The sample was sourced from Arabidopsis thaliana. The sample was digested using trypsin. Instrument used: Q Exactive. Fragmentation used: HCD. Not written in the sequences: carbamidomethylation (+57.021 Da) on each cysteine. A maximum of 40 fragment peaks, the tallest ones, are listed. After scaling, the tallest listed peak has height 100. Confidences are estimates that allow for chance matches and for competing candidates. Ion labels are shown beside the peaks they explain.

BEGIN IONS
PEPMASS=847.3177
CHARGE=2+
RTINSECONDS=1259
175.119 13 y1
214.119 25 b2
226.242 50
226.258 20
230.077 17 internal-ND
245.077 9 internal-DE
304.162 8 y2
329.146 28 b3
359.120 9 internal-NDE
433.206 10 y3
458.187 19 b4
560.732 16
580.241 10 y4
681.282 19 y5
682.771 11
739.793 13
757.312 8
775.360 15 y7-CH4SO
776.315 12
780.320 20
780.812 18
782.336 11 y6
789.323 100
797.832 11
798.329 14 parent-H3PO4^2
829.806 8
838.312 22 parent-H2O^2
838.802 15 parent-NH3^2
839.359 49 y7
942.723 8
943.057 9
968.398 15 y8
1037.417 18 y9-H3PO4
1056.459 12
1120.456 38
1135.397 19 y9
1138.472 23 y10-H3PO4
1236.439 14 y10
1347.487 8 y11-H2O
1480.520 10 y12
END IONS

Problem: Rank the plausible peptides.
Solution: VNDETS(ph)EGTTM(ox)EER 99%

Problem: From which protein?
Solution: Pseudouridine synthase I TruA alpha/beta domain-containing protein (At1g20370, A0A654EMB0), residues 527 to 540 (not unique: other genes encoding it, 2).

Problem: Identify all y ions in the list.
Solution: y1, y2, y3, y4, y5, y6, y7, y8, y9, y10 and y12.